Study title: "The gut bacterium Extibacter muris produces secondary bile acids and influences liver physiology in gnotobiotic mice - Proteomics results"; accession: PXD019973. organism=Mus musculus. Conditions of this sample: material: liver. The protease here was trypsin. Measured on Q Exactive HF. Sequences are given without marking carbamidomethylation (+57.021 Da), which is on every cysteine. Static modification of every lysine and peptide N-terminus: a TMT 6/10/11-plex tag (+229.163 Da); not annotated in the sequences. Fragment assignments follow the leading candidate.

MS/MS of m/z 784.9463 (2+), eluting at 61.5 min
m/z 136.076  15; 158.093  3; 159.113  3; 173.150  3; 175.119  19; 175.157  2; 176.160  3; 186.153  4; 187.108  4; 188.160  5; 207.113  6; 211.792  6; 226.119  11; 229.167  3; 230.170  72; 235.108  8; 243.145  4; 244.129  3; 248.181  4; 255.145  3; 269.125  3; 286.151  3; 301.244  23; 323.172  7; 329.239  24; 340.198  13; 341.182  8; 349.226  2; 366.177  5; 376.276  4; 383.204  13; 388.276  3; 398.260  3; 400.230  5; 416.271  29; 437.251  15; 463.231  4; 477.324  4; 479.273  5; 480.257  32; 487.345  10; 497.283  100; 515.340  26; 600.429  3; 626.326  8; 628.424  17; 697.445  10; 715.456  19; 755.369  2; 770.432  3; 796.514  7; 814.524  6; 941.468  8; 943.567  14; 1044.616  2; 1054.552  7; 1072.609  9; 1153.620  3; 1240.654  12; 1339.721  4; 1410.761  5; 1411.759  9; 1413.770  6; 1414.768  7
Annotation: y4+ at 497.283, cleaved tag at 230.170, y4-NH3+ at 480.257, b2+ at 416.271, b3+ at 515.340, b1+ at 329.239, a1+ at 301.244, b5+ at 715.456, y1+ at 175.119, b4+ at 628.424, b7+ at 943.567, y3-NH3+ at 383.204, y11+ at 1240.654, internal PQ at 226.119, a3+ at 487.345, b5-H2O+ at 697.445, b8+ at 1072.609, y8+ at 941.468, y5+ at 626.326, internal PPQ at 323.172, y9+ at 1054.552, b6-H2O+ at 796.514, b6+ at 814.524, y4-H2O+ at 479.273, y3+ at 400.230, internal SV at 187.108, b2-H2O+ at 398.260, a2+ at 388.276, y1-NH3+ at 158.093, a4+ at 600.429, internal SV-CO at 159.113, y10+ at 1153.620, y2-NH3+ at 286.151, a8+ at 1044.616, y6+ at 755.369
Leading candidate: VSVISVEEPPQR
Reliability: high
Runners-up: n/a
Mods: only the fixed ones
Error: +0.5 ppm
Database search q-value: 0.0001
Organism: Mus musculus
Neutral mass: 1567.878 Da